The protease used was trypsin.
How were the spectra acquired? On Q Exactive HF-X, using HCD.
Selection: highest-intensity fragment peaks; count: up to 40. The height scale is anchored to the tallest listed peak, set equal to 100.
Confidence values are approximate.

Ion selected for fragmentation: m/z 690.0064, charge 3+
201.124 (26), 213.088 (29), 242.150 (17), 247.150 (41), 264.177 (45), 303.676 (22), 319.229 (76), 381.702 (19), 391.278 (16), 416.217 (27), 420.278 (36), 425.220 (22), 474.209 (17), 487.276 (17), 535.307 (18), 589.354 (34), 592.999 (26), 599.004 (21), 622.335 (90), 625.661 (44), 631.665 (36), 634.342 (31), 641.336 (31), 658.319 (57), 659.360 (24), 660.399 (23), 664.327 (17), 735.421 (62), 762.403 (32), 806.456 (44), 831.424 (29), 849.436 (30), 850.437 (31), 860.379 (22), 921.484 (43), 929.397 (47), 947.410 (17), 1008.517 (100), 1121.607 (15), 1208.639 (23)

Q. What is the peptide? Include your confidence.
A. TR[Label:13C(6)]PGS[Phospho]FQSLSDALSDTPAK[Label:2H(4)] (99%)

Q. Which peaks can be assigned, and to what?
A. 201.12 SL internal | 247.15 b2-NH3+ | 264.18 b2+ | 319.23 y3+ | 381.70 b7-H3PO4++ | 416.22 QSLS internal | 420.28 y4+ | 425.22 b8-H3PO4++ | 474.21 b8++ | 487.28 b5-H3PO4+ | 535.31 y5+ | 622.34 y6+ | 634.34 b6-H3PO4+ | 735.42 y7+ | 762.40 b7-H3PO4+ | 806.46 y8+ | 849.44 b8-H3PO4+ | 850.44 b8-H3PO4+ iso1 | 860.38 b7+ | 921.48 y9+ | 929.40 b8-H2O+ | 947.41 b8+ | 1008.52 y10+ | 1121.61 y11+ | 1208.64 y12+

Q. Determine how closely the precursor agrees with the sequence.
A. From the calculated m/z, 690.0046, an error of +2.6 ppm follows.

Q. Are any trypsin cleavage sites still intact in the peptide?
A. None were missed.

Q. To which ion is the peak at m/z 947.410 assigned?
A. Assignment for m/z 947.410: b8+, i.e. the first 8 residues (TRPGSFQS), charge 1+.